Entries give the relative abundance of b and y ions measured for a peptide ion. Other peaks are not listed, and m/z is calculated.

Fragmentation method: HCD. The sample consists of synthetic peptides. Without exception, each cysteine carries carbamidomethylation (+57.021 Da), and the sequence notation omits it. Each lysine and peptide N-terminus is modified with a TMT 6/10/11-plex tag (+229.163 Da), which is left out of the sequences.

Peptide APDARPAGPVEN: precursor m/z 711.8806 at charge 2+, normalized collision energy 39
133.061 4 y1
262.103 5 y2
301.207 100 b1
398.260 2 b2
454.761 2 b7 2+
458.225 9 y4
483.272 3 b8 2+
513.287 97 b3
515.246 3 y5
531.798 5 b9 2+
581.333 6 b10 2+
584.324 7 b4
645.854 19 b11 2+
683.336 17 y7
740.425 6 b5
910.474 81 y9
1122.554 31 y11

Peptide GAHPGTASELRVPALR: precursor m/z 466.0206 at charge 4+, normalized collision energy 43
175.119 55 y1
228.650 2 y4 2+
287.192 60 b1
325.185 3 b5 2+
356.235 1 y6 2+
358.229 100 b2
359.240 16 y3
375.708 1 b6 2+
411.227 2 b7 2+
412.777 14 y7 2+
456.293 33 y4
477.298 1 y8 2+
495.288 39 b3
520.814 3 y9 2+
555.361 15 y5
606.857 4 y11 2+
635.367 15 y12 2+
683.894 4 y13 2+

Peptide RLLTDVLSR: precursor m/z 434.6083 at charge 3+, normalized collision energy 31
175.119 20 y1
193.639 9 b1 2+
237.655 1 y4 2+
250.181 3 b2 2+
262.151 9 y2
306.723 2 b3 2+
357.247 3 b4 2+
375.235 23 y3
386.271 1 b1
414.761 100 b5 2+
464.295 25 b6 2+
474.303 45 y4
520.837 21 b7 2+
564.353 11 b8 2+
589.330 23 y5
690.378 16 y6
803.462 4 y7
828.514 4 b5
916.546 3 y8
927.582 5 b6